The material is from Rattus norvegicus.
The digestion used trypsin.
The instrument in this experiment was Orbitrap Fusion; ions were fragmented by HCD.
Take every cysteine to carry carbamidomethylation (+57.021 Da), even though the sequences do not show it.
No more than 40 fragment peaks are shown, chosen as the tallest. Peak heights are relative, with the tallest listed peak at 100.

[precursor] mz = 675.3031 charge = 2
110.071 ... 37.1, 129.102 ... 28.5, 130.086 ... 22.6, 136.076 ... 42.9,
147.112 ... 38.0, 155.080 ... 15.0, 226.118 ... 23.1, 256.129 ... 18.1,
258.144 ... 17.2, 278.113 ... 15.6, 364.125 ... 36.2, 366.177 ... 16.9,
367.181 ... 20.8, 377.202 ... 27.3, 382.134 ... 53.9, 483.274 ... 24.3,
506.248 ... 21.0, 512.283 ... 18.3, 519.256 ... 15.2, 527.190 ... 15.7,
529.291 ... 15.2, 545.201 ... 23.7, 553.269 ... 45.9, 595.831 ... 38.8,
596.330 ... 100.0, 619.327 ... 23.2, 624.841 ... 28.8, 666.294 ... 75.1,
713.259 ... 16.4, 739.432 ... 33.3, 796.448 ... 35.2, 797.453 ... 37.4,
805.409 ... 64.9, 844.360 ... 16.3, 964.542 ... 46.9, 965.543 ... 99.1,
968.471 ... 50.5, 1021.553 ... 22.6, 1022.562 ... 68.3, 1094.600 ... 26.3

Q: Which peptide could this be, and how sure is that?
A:
* EDHYWLETEK, 0.99

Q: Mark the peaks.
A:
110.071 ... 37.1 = imm H, 129.102 ... 28.5 = y1-H2O, 130.086 ... 22.6 = y1-NH3, 136.076 ... 42.9 = imm Y,
147.112 ... 38.0 = y1, 155.080 ... 15.0 = ?, 226.118 ... 23.1 = ?, 256.129 ... 18.1 = ?,
258.144 ... 17.2 = y2-H2O, 278.113 ... 15.6 = ?, 364.125 ... 36.2 = b3-H2O, 366.177 ... 16.9 = ?,
367.181 ... 20.8 = ?, 377.202 ... 27.3 = y3, 382.134 ... 53.9 = b3, 483.274 ... 24.3 = ?,
506.248 ... 21.0 = y4, 512.283 ... 18.3 = ?, 519.256 ... 15.2 = ?, 527.190 ... 15.7 = b4-H2O,
529.291 ... 15.2 = ?, 545.201 ... 23.7 = b4, 553.269 ... 45.9 = y8^2, 595.831 ... 38.8 = ?,
596.330 ... 100.0 = ?, 619.327 ... 23.2 = y5, 624.841 ... 28.8 = ?, 666.294 ... 75.1 = prec-H2O^2,
713.259 ... 16.4 = b5-H2O, 739.432 ... 33.3 = ?, 796.448 ... 35.2 = ?, 797.453 ... 37.4 = ?,
805.409 ... 64.9 = y6, 844.360 ... 16.3 = b6, 964.542 ... 46.9 = ?, 965.543 ... 99.1 = ?,
968.471 ... 50.5 = y7, 1021.553 ... 22.6 = ?, 1022.562 ... 68.3 = ?, 1094.600 ... 26.3 = ?